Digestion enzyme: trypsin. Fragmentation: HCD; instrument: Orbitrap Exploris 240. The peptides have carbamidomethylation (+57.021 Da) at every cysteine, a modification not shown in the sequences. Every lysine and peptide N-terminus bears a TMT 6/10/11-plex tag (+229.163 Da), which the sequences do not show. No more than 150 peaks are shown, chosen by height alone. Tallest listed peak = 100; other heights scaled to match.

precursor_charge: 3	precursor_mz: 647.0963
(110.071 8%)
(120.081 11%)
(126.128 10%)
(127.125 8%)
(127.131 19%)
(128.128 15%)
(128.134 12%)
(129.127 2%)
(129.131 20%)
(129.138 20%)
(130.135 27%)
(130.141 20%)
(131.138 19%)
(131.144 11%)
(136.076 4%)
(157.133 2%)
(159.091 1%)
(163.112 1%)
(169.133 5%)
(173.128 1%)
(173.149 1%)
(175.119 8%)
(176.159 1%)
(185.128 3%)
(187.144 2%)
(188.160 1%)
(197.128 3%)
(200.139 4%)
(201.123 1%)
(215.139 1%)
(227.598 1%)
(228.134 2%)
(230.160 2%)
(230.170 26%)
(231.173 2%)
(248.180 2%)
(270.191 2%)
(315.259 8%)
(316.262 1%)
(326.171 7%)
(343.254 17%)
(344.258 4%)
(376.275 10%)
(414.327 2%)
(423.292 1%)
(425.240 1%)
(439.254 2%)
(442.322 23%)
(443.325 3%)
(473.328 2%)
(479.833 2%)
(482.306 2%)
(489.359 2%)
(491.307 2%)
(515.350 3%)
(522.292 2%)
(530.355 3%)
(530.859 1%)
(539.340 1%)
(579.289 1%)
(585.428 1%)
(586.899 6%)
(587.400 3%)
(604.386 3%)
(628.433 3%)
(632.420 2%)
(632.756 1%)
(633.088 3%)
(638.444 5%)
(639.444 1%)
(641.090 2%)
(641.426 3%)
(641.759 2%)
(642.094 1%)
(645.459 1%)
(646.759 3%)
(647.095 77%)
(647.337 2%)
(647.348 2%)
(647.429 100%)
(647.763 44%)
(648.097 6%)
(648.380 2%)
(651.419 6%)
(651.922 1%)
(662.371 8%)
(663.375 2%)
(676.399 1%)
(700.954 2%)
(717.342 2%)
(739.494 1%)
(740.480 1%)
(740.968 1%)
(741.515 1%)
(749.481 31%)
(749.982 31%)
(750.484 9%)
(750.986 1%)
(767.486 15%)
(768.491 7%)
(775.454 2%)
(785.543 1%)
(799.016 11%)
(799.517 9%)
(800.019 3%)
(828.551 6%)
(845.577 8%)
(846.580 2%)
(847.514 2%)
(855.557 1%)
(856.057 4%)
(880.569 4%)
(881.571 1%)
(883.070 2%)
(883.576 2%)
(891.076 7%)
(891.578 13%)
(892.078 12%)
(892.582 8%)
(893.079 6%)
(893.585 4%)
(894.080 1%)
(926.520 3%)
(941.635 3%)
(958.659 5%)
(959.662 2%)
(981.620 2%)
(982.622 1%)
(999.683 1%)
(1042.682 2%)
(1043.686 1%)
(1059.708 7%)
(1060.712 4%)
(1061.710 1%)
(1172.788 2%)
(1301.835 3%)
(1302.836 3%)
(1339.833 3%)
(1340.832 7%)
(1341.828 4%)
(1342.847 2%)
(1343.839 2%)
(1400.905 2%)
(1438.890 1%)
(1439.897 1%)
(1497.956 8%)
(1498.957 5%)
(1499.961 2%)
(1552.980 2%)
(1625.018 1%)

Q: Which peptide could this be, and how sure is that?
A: IVPVEITISLLKR
P(correct): 0.99
Lower-ranked matches: none in contention

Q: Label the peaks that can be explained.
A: 126.128 = tag reporter; 127.125 = tag reporter; 127.131 = tag reporter; 128.128 = tag reporter; 128.134 = tag reporter; 129.127 = tag reporter; 129.131 = tag reporter; 129.138 = tag reporter; 130.135 = tag reporter; 130.141 = tag reporter; 131.138 = tag reporter; 131.144 = tag reporter; 169.133 = internal-VP-CO; 173.128 = internal-IS-CO; 175.119 = y1; 187.144 = internal-IT-CO; 197.128 = internal-VP; 201.123 = internal-IS; 215.139 = internal-IT; 230.170 = whole tag; 231.173 = whole tag 13C; 315.259 = a1; 316.262 = a1 13C; 326.171 = internal-PVE; 343.254 = b1; 344.258 = b1 13C; 414.327 = a2; 423.292 = y5^2; 425.240 = internal-VPVE; 439.254 = internal-PVEI; 442.322 = b2; 443.325 = b2 13C; 479.833 = y6^2; 515.350 = y2-NH3; 530.355 = y7^2; 530.859 = y7^2 13C; 586.899 = y8^2; 587.400 = y8^2 13C; 628.433 = y3-NH3; 638.444 = b4; 639.444 = b4 13C; 641.090 = precursor-H2O^3; 641.426 = precursor-NH3^3; 641.759 = precursor-NH3^3 13C; 642.094 = precursor-NH3^3 13C2; 645.459 = y3; 647.095 = precursor^3; 647.429 = precursor^3 13C; 647.763 = precursor^3 13C2; 648.097 = precursor^3 13C3; 651.419 = y9^2; 651.922 = y9^2 13C; 700.954 = y10^2; 739.494 = a5; 740.480 = y11-H2O^2; 740.968 = y11-NH3^2; 741.515 = y4-NH3; 749.481 = y11^2; 749.982 = y11^2 13C; 750.484 = y11^2 13C2; 750.986 = y11^2 13C3; 767.486 = b5; 768.491 = b5 13C; 799.016 = y12^2; 799.517 = y12^2 13C; 800.019 = y12^2 13C2; 828.551 = y5-NH3; 845.577 = y5; 846.580 = y5 13C; 880.569 = b6; 881.571 = b6 13C; 941.635 = y6-NH3; 958.659 = y6; 959.662 = y6 13C; 981.620 = b7; 982.622 = b7 13C; 1042.682 = y7-NH3; 1043.686 = y7-NH3 13C; 1059.708 = y7; 1060.712 = y7 13C; 1061.710 = y7 13C2; 1172.788 = y8; 1301.835 = y9; 1302.836 = y9 13C; 1400.905 = y10; 1497.956 = y11; 1498.957 = y11 13C; 1499.961 = y11 13C2